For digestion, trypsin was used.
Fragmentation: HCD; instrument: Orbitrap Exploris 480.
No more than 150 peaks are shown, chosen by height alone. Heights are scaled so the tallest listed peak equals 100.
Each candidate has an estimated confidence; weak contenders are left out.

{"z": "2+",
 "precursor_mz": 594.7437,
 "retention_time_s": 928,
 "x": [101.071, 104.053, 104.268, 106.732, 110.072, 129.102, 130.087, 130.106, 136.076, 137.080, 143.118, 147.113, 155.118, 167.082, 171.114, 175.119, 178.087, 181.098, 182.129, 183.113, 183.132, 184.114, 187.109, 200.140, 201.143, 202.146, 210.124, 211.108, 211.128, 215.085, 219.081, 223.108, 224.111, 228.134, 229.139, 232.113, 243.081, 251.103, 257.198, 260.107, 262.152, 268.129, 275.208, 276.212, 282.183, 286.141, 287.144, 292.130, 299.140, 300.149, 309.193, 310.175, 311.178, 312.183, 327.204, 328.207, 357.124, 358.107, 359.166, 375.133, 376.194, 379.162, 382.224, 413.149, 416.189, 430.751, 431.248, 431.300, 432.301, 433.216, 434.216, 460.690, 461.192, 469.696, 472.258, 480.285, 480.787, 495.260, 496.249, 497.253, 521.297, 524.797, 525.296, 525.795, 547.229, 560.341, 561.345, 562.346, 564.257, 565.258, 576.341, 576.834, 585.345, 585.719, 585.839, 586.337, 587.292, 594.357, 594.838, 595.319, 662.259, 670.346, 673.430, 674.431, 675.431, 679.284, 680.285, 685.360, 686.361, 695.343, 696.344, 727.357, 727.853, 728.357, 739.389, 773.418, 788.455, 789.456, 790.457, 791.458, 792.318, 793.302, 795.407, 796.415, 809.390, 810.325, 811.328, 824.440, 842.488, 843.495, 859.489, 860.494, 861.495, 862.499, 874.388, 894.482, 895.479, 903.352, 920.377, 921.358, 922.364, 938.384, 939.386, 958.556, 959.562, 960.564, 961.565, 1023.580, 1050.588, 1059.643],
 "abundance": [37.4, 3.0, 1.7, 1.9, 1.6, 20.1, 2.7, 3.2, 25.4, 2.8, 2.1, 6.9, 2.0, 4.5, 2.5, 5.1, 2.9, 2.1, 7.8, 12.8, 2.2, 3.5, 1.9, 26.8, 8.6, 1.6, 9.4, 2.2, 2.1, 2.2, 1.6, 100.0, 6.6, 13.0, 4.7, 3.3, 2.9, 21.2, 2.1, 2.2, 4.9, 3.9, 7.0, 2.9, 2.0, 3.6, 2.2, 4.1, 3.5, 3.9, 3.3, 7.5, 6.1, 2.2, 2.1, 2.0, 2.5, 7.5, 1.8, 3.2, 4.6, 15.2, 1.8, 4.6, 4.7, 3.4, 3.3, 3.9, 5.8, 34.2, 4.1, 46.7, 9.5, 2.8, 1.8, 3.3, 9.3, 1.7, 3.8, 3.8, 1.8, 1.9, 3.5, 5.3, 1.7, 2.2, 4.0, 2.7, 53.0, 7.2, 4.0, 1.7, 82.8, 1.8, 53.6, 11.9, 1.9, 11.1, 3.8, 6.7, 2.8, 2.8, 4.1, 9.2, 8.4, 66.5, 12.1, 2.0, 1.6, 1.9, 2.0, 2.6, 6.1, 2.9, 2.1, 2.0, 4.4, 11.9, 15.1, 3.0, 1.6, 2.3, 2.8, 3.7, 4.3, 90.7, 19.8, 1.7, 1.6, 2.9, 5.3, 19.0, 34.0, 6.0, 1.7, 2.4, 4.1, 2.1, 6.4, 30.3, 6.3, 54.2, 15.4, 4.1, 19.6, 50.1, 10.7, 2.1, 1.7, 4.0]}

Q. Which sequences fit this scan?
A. SYQMDMGNSR (confidence 0.99)

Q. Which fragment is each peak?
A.
* 101.071 = imm. Q
* 104.053 = imm. M
* 136.076 = imm. Y
* 137.080 = imm. Y+i
* 175.119 = y1
* 223.108 = a2
* 224.111 = a2+i
* 232.113 = internal QM-28
* 251.103 = b2
* 260.107 = internal QM
* 262.152 = y2
* 292.130 = internal YQ
* 359.166 = y3-17
* 375.133 = internal QMD
* 376.194 = y3
* 379.162 = b3
* 416.189 = y4-17
* 433.216 = y4
* 434.216 = y4+i
* 460.690 = y8-18(2+)
* 461.192 = y8-18(2+)+i
* 469.696 = y8(2+)
* 547.229 = y5-17
* 564.257 = y5
* 565.258 = y5+i
* 662.259 = y6-17
* 679.284 = y6
* 680.285 = y6+i
* 792.318 = y7-18
* 793.302 = y7-17
* 810.325 = y7
* 811.328 = y7+i
* 920.377 = y8-18
* 921.358 = y8-17
* 922.364 = y8-17+i
* 938.384 = y8
* 939.386 = y8+i
Likely also present: QVVADLEGVKK, 2+, precursor 593.35. Ions: y1 147.113, b2 228.134, y2 275.208, b3 327.204, y4 431.300, y5 560.341, y6 673.430, y7 788.455, y8 859.489, y9 958.556